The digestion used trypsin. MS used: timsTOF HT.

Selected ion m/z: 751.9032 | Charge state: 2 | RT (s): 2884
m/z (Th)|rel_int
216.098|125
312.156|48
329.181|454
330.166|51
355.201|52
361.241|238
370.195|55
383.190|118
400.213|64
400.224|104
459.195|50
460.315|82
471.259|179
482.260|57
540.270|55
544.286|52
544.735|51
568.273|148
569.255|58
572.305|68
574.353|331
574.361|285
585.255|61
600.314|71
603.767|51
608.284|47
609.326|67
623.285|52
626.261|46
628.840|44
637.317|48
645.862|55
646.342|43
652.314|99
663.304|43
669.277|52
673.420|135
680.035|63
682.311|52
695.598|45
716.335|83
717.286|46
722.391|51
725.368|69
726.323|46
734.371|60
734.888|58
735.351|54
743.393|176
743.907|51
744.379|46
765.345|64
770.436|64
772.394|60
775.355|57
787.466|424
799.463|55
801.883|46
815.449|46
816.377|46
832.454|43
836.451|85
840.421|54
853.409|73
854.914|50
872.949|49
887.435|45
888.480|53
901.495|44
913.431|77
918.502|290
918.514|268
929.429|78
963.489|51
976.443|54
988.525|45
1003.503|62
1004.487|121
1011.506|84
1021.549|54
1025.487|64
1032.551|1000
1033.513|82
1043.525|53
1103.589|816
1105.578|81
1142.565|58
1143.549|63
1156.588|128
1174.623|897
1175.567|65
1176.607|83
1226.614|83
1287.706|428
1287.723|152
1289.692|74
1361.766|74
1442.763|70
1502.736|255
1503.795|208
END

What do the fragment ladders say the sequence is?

Converting the precursor at m/z 751.9032 (2+) to neutral mass gives 1501.792 Da.

The y series goes from the C-terminus, and its starting value is water plus a proton (19.018):
y ion 361.241: +342.223 = a stretch of undetermined residues
y ion 460.315: +99.074 = V
y ion 574.353: +114.038 = N
y ion 673.420: +99.067 = V
y ion 787.466: +114.046 = N
y ion 918.502: +131.036 = M
y ion 1032.551: +114.049 = N
y ion 1103.589: +71.038 = A
y ion 1174.623: +71.034 = A
y ion 1287.706: +113.083 = L/I
Subtracting the last y ion from MH+: 215.09 = a gap, perhaps N + T, or Q + S

b ions read from the N-terminal end; the starting point is a proton (1.007):
b2 216.098: +215.091 = a gap, perhaps N + T, or Q + S
b3 329.181: +113.083 = L/I
b4 400.224: +71.043 = A
b5 471.259: +71.035 = A
b7 716.335: +245.076 = a gap, perhaps M + N
b ion 1142.565: +426.230 = a stretch of undetermined residues
Gap from the last b ion to MH+ - H2O: 342.22 = a stretch of undetermined residues

Result: <215.091>LAANMNVNV<342.223>, incomplete where a mass is shown. Each L may be isoleucine.

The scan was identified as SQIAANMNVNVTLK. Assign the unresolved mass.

The gap of 215.091 is SQ, calculated 215.091.
The gap of 342.223 is TLK, calculated 342.227.
Calculated mass 1501.792 Da; observed 1501.792 Da.

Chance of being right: 99%
Assignments:
  216.098 b2
  312.156 b3-17
  329.181 b3
  361.241 y3
  383.190 b4-17
  400.224 b4
  460.315 y4
  471.259 b5
  568.273 b6-17
  574.353 y5
  673.420 y6
  716.335 b7
  743.393 precursor-17^2
  770.436 y7-17
  787.466 y7
  901.495 y8-17
  918.502 y8
  1025.487 b10-18
  1032.551 y9
  1103.589 y10
  1142.565 b11
  1174.623 y11
  1287.706 y12